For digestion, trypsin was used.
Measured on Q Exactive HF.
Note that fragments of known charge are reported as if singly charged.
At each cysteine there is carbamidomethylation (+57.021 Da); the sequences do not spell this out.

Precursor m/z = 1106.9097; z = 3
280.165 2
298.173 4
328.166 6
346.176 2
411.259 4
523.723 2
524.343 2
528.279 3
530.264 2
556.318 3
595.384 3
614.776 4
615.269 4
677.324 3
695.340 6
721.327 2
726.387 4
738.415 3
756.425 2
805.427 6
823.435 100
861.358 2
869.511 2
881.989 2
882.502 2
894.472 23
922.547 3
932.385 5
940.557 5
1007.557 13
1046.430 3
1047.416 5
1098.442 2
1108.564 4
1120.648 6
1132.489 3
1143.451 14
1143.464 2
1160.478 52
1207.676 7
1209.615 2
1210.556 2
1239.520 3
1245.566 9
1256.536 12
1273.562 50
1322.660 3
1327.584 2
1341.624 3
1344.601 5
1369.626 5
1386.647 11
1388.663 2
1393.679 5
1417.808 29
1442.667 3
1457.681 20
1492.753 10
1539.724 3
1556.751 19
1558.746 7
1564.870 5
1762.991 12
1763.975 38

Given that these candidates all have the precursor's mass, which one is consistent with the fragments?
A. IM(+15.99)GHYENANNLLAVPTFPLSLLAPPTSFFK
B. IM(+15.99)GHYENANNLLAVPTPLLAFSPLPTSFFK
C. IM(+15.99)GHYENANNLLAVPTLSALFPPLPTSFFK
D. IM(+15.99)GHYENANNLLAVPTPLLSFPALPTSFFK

(A)
Per candidate, the matched b and y ions number 20 for A, 14 for B, 14 for C and 15 for D.

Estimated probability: 95%
Annotation: 328.166 = int(PTF-H2O), 346.176 = int(PTF), 411.259 = int(PLSL), 523.723 = b9 2+, 524.343 = int(PLSLL), 528.279 = y4, 530.264 = int(PPTSF), 595.384 = int(PLSLLA), 677.324 = int(PPTSFF), 726.387 = y6, 805.427 = y7-H2O, 823.435 = y7, 861.358 = b7, 881.989 = y16 2+, 894.472 = y8, 932.385 = b8, 1007.557 = y9, 1046.430 = b9, 1120.648 = y10, 1132.489 = a10, 1143.451 = b10-NH3, 1160.478 = b10, 1207.676 = y11, 1245.566 = a11, 1256.536 = b11-NH3, 1273.562 = b11, 1369.626 = b12-NH3, 1386.647 = b12, 1393.679 = b13-CH4SO, 1417.808 = y13, 1457.681 = b13, 1492.753 = b14-CH4SO, 1539.724 = b14-NH3, 1556.751 = b14, 1564.870 = y14, 1762.991 = y16